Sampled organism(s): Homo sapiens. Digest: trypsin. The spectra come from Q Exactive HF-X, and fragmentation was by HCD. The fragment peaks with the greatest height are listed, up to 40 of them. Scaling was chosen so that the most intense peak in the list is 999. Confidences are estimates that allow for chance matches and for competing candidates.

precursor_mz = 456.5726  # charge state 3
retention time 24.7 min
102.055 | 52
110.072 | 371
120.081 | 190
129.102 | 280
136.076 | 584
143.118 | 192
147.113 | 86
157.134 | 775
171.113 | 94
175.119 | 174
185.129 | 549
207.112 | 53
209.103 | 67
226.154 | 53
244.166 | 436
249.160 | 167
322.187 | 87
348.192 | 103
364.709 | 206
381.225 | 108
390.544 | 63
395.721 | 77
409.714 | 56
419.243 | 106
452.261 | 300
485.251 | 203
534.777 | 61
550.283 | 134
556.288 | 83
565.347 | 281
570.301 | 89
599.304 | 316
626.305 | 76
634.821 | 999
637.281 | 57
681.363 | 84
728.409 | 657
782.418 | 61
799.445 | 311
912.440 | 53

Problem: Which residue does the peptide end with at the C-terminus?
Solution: R (arginine).

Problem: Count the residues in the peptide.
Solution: 11 residues in total.

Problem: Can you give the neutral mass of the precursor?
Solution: 1366.696 Da; that is (m/z − 1.00728) times 3.

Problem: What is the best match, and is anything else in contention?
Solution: VAERPQHMLMR (99%)

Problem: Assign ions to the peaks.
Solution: Imm-E at 102.055 | Imm-H at 110.072 | a2 at 143.118 | b2 at 171.113 | y1 at 175.119 | b7++ at 409.714 | y3 at 419.243 | y8++ at 534.777 | y4 at 550.283 | y9++ at 599.304 | y10-NH3++ at 626.305 | y10++ at 634.821 | b6 at 681.363 | y7 at 912.440
Probably mixed in: LAYIAHPK/2 at m/z 456.77, with y1 at 147.113 | b2 at 185.129 | y2 at 244.166 | b3 at 348.192 | y3 at 381.225 | y4 at 452.261 | y5 at 565.347 | y6 at 728.409 | y7 at 799.445